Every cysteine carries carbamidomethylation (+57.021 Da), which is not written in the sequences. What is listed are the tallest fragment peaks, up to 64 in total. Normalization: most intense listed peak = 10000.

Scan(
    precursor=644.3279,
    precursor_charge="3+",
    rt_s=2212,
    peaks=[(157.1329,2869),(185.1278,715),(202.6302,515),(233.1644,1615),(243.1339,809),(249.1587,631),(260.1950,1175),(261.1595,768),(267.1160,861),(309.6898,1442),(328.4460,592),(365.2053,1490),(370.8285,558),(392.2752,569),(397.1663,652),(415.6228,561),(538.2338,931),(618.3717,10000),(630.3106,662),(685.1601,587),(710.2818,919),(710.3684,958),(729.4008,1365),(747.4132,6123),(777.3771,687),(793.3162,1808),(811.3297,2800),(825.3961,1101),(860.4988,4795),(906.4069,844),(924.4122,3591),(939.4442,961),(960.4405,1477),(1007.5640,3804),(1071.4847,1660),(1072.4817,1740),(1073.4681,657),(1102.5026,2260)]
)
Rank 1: M(+15.99)FKDGDTIFIEPFRAK
Match probability: 0.99
Alternatives: none
Molecular formula: C89H135N21O25S
Monoisotopic mass: 1929.9659 Da
Precursor mass error: -2.1 ppm
Cleavages seen: 7 of 15
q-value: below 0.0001
Protein match: Succinate dehydrogenase/fumarate reductase iron-sulfur subunit (Fjoh_0675, A5FM51)
Protein positions: 90-105
Species: Flavobacterium johnsoniae
Fragment annotation: internal IF-28 at 233.1644, internal IE at 243.1339, internal IF at 261.1595, a2 at 267.1160, y5^2 at 309.6898, y6-18^2 at 365.2053, b7-18^2 at 397.1663, b4 at 538.2338, y5 at 618.3717, b6 at 710.2818, y6-18 at 729.4008, y6 at 747.4132, b7-18 at 793.3162, b7 at 811.3297, y7 at 860.4988, b8-18 at 906.4069, b8 at 924.4122, y8 at 1007.5640, b9 at 1071.4847, b9 M+1 at 1072.4817

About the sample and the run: Derived from Flavobacterium johnsoniae UW101. The sample: strain: UW101; extract: SDS-PAGE gel bands, trypsin digest. Digestion: trypsin. The mass spectrometer used for acquisition was Orbitrap Fusion Lumos.